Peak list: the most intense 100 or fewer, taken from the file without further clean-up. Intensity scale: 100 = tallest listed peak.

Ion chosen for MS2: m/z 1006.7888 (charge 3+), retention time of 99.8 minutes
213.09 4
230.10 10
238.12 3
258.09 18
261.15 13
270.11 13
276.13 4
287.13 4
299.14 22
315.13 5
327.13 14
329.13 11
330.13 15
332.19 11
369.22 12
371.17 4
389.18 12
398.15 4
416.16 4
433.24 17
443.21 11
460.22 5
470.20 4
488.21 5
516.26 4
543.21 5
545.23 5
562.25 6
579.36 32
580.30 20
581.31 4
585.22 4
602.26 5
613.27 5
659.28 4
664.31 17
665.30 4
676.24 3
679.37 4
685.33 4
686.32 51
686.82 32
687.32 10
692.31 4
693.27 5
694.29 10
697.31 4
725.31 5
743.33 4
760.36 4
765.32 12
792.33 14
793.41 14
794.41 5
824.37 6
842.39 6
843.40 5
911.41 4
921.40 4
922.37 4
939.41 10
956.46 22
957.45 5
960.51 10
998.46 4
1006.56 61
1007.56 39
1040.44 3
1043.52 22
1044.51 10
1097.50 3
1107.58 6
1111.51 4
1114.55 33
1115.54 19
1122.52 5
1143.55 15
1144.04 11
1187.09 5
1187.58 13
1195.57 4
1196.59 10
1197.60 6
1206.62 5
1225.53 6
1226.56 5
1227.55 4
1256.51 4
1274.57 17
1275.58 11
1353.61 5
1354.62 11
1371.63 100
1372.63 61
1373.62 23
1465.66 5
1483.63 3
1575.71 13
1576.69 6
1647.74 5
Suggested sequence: YYTDSIVNPDGFAGFPC(cam)ASYNVFTANK - 99%
Modifications: carbamidomethylation on C17 | Chemical formula: C138H192N32O43S | Precursor error: -3.2 ppm | Share of listed intensity explained: 57% | Cleavages seen: 16 of 26 | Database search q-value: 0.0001 | Observed mass: 3017.345 Da
Interpreted peaks:
- 261.15: y2
- 332.19: y3
- 433.24: y4
- 580.30: y5
- 679.37: y6
- 793.41: y7
- 1043.52: y9
- 1114.55: y10
- 1274.57: y11
- 1371.63: y12
- 686.32: y12^2
- 1575.71: y14
- 327.13: b2
- 543.21: b4
- 743.33: b6
- 842.39: b7
- 1225.53: b11
- 1647.74: b15
- 1097.50: y10-NH3
- 1353.61: y12-H2O
- 725.31: b6-H2O
- 824.37: b7-H2O
- 939.41: b8-NH3
- 1354.62: b12-H2O
- 1483.63: b14-NH3
- 299.14: a2
- 213.09: internal PD
- 230.10: internal PC(cam)-CO
- 258.09: internal PC(cam)
- 270.11: internal PDG
- 287.13: internal TAN
- 329.13: internal PC(cam)A
- 416.16: internal PC(cam)AS
- 488.21: internal PDGFA
- 545.23: internal PDGFAG
- 693.27: internal PC(cam)ASYN
- 581.31: y5 iso1
- 686.82: y12^2 iso1
- 687.32: y12^2 iso2
- 794.41: y7 iso1
- 1115.54: y10 iso1
- 1275.58: y11 iso1
- 1372.63: y12 iso1
- 1373.62: y12 iso2

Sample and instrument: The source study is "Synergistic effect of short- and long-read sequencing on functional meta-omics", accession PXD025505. Recorded for this sample: organism: human gut metagenome; material: feces; clinical group: healthy; extract: protein fraction from sequential DNA/RNA/protein extraction, in-gel tryptic digest. Digestion protease: trypsin. The measurements were made on Q Exactive HF.